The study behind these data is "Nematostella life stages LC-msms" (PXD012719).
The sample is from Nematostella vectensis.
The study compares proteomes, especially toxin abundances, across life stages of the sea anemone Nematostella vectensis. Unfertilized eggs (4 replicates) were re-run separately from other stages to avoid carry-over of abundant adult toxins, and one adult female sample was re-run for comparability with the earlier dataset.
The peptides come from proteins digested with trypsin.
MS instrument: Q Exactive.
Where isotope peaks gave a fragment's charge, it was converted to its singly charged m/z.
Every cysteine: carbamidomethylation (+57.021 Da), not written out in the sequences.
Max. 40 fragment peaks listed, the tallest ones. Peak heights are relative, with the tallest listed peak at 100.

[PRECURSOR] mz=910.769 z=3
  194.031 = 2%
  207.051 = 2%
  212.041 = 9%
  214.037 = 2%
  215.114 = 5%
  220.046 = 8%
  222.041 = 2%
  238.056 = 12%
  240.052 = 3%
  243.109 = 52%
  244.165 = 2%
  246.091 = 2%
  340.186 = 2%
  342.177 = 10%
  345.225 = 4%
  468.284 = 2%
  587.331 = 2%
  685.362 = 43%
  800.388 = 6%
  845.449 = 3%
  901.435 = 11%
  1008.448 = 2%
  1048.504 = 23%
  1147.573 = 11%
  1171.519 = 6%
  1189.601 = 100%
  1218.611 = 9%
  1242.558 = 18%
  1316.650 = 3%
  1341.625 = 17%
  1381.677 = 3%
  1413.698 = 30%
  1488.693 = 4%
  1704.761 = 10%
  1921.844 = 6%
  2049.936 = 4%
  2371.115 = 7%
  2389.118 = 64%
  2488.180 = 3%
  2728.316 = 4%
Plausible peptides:
#1 [+43.0058]-GAAVPLEKHENCYAVFTDPQDVAR, 85%
#2 another sequence or form, 15%
Modifications: carbamylation on the N-terminus; Calculated mass: 2729.2868 Da; Explained intensity: 72%; Cleavages seen: 13 of 23; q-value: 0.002; Source protein: phosphoenolpyruvate carboxykinase (GTP) (NEMVEDRAFT_v1g166166, A7S416); Protein positions: 55-78; Residues whose order the peaks leave open: G1-A3, P5-E7, H9-N11, P19-D21, V22-R24
Peak identities:
215.114: a3
243.109: b3
340.186: int PLE
342.177: b4
345.225: y3
468.284: int PLEK
685.362: y6
800.388: y7
901.435: y8
1048.504: y9
1147.573: y10
1189.601: b11
1218.611: y11
1381.677: y12
1921.844: y16
2049.936: y17
2371.115: y20-H2O
2389.118: y20
2488.180: y21